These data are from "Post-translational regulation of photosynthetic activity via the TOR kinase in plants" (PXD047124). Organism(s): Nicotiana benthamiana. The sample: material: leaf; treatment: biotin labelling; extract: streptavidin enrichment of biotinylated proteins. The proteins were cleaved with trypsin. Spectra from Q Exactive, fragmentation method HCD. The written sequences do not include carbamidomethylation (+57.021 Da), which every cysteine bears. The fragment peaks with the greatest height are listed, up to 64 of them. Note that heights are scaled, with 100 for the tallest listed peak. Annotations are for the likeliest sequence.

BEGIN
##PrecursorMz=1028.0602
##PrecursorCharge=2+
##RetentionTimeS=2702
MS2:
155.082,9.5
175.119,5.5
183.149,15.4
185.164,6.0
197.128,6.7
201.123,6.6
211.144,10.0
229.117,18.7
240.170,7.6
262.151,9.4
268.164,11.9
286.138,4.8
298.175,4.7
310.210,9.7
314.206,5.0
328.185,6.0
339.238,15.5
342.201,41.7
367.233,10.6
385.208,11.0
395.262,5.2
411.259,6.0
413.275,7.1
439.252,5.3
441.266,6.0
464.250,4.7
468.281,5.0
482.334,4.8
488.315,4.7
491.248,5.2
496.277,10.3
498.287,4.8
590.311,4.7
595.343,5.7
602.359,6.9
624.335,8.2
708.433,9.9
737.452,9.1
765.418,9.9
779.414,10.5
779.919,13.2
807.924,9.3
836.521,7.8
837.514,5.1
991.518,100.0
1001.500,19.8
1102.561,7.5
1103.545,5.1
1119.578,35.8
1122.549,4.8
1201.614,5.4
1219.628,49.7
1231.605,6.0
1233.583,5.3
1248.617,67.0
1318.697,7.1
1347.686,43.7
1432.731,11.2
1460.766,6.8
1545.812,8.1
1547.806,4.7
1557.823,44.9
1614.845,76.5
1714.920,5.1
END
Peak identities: y1 (175.119); y2 (262.151); y4 (488.315); y5 (602.359); y6 (765.418); y8 (991.518); y9 (1119.578); y10 (1248.617); y11 (1347.686); y12 (1460.766); y13 (1557.823); y13 2+ (779.414); y14 (1614.845); y14 2+ (807.924); b2 (229.117); b3 (342.201); b4 (441.266); b5 (498.287); b6 (595.343); b7 (708.433); a2 (201.123); a3 (314.206); a4 (413.275); internal GP (155.082); internal PI-CO (183.149); internal PI (211.144); internal GPI (268.164); internal PIV (310.210); internal DLV (328.185); internal LVGP (367.233); internal DLVG (385.208); internal PIVE (439.252); y13 2+ isotope (779.919)
Best hit: LDLVGPIVEQPEYNLLSR
Confidence: very high
Competing matches: nothing close
Modifications: none | Elemental formula: C93H151N23O29 | Theoretical neutral mass: 2054.1048 Da | Intensity explained: 71% | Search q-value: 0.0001